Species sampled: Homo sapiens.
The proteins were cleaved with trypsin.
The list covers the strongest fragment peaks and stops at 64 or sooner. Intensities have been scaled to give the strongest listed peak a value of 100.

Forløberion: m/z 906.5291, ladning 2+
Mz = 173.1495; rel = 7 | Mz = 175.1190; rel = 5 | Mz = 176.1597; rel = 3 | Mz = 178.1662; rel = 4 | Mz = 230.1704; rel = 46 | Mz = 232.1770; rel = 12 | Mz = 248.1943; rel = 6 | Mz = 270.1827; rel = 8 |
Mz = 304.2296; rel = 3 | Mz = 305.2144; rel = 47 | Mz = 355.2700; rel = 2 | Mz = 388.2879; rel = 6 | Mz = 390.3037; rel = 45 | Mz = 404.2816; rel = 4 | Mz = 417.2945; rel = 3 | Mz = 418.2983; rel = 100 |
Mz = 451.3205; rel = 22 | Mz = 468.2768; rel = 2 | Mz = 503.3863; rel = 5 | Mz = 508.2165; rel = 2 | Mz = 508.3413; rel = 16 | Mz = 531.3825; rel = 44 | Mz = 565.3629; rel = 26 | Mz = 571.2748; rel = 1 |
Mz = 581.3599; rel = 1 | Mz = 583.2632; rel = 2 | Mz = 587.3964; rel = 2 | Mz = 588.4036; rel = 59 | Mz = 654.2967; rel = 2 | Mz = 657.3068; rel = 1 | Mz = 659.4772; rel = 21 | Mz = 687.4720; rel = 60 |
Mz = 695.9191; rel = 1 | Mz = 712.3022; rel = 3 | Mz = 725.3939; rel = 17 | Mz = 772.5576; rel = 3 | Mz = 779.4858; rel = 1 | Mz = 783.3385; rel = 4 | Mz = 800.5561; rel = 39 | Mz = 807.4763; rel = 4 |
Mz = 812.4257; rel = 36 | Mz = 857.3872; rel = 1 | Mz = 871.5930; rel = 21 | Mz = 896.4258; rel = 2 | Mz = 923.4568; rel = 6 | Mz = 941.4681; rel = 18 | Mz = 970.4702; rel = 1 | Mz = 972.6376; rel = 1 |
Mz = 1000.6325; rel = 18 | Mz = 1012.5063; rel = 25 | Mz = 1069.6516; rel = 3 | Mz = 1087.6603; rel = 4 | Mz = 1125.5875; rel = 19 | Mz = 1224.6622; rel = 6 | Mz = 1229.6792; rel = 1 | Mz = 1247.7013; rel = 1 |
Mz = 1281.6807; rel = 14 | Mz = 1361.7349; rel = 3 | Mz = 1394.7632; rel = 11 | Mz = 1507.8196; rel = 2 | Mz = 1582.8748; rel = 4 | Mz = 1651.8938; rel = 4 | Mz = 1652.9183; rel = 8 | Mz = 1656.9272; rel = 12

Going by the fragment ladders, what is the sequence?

For the precursor at m/z 906.5291 in charge state 2+, the neutral mass is 1811.044 Da.

For the y series, read from the C-terminus and start from water plus a proton (19.018):
y1 451.3205: +432.3027 = K(+304.21)
y2 508.3413: +57.0208 = G
y3 565.3629: +57.0216 = G
y4 725.3939: +160.0310 = C(+57.02)
y5 812.4257: +87.0318 = S
y6 941.4681: +129.0424 = E
y7 1012.5063: +71.0382 = A
y8 1125.5875: +113.0812 = L/I
y9 1224.6622: +99.0747 = V
y10 1281.6807: +57.0185 = G
y11 1394.7632: +113.0825 = L/I
The last y ion falls 417.29 short of MH+, which corresponds to L/I with the terminal +304.21

The b ladder begins at 1.007 (a proton) and is read from the N-terminus:
b1 418.2983: +417.2910 = L/I with the terminal +304.21
b2 531.3825: +113.0842 = L/I
b3 588.4036: +57.0211 = G
b4 687.4720: +99.0684 = V
b5 800.5561: +113.0841 = L/I
b6 871.5930: +71.0369 = A
b7 1000.6325: +129.0395 = E
b8 1087.6603: +87.0278 = S
b9 1247.7013: +160.0410 = C(+57.02)
b? 1361.7349: +114.0336 = a mass that would fit N, or G + G
Delta mass, final b ion to full peptide (MH+ minus water): 432.31 = K(+304.21)

The peptide comes out as (+304.21)-LLGVLAESC(+57.02)GGK(+304.21), calculated mass 1811.047 Da. Telling L from I takes more than these masses.

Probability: 99%
Identified fragments:
270.18: internal LGV
305.21: intact tag
390.30: a1
418.30: b1
451.32: y1
503.39: a2
508.34: y2
531.38: b2
565.36: y3
588.40: b3
659.48: a4
687.47: b4
725.39: y4
772.56: a5
800.56: b5
812.43: y5
871.59: b6
923.46: y6-H2O
941.47: y6
972.64: a7
1000.63: b7
1012.51: y7
1069.65: b8-H2O
1087.66: b8
1125.59: y8
1224.66: y9
1229.68: b9-H2O
1247.70: b9
1281.68: y10
1361.73: b11
1394.76: y11